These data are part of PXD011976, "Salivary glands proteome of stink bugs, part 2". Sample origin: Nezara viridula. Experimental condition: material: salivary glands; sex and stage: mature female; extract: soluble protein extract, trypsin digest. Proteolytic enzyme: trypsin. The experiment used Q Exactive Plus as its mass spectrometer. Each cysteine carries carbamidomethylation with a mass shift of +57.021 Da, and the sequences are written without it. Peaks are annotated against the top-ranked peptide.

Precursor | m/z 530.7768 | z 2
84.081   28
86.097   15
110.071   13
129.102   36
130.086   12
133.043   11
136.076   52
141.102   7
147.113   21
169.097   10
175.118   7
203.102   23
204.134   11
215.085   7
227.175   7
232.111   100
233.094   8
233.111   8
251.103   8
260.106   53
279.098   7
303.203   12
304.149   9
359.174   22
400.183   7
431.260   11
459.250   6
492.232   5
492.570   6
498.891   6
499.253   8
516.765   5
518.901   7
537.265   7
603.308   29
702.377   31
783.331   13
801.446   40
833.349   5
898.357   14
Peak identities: 147.113 -> y1 | 204.134 -> y2 | 303.203 -> y3 | 431.260 -> y5 | 603.308 -> y7 | 702.377 -> y8 | 801.446 -> y9 | 260.106 -> b2 | 359.174 -> b3 | 129.102 -> y1-18 | 130.086 -> y1-17 | 133.043 -> a1 | 232.111 -> a2 | 84.081 -> imm. K-17
Proposed peptide: CVVVGDGAVGK
Match probability: 99%
Modified residues: only the fixed ones; Chemical formula: C44H77N13O15S; Share of listed intensity explained: 61%; Bond coverage: 7 of 10; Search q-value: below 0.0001; Precursor neutral mass: 1059.539 Da